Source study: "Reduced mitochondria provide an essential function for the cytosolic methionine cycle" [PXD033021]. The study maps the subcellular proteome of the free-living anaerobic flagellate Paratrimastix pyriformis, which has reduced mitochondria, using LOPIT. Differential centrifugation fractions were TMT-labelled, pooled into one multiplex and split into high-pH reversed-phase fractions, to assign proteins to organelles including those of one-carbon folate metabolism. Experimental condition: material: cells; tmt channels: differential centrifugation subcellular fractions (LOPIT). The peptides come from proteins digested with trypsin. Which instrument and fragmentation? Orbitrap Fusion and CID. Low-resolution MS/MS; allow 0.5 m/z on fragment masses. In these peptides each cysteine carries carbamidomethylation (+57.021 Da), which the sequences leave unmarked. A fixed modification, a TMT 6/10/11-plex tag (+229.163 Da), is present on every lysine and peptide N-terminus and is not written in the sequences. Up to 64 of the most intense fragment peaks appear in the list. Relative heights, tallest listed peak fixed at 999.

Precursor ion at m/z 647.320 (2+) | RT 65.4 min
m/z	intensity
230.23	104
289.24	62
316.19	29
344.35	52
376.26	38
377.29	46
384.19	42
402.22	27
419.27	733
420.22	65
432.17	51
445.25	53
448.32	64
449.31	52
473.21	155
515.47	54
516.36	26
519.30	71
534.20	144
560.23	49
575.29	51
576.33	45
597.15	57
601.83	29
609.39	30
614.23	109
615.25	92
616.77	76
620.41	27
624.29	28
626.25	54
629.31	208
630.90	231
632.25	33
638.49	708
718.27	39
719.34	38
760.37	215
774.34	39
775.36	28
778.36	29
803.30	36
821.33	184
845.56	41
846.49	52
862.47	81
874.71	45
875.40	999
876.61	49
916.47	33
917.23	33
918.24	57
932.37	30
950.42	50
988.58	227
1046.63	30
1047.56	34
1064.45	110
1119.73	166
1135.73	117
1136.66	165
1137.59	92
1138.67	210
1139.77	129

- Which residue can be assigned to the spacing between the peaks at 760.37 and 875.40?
  The gap is 115.03, which matches aspartate (D), residue mass 115.03.

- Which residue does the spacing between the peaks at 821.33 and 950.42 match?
  The spacing comes out at 129.09. That corresponds to glutamate (E), residue mass 129.04.

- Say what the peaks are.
  a1 (316.19); b1 (344.35); y3 (419.27); y3 isotope (420.22); a2 (445.25); b2 (473.21); y4 (534.20); b3 (560.23); b4-NH3 (614.23); p-H2O 2+ (638.49); b5 (760.37); y7-H2O (803.30); y7 (821.33); b6 (875.40); y8-H2O (932.37); y8 (950.42); b7 (988.58); b8 (1119.73)

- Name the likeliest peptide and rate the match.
  NESAEDLMR (confidence 99%)

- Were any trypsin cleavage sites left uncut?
  None.

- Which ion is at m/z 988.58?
  m/z 988.58: b7, the first 7 residues (NESAEDL), charge 1+.

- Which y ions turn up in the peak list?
  y3, y4, y7 and y8.

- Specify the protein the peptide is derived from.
  Tetratricopeptide repeat protein 30A (PAPYR_3012, A0ABQ8UNL4), residues 456 to 464.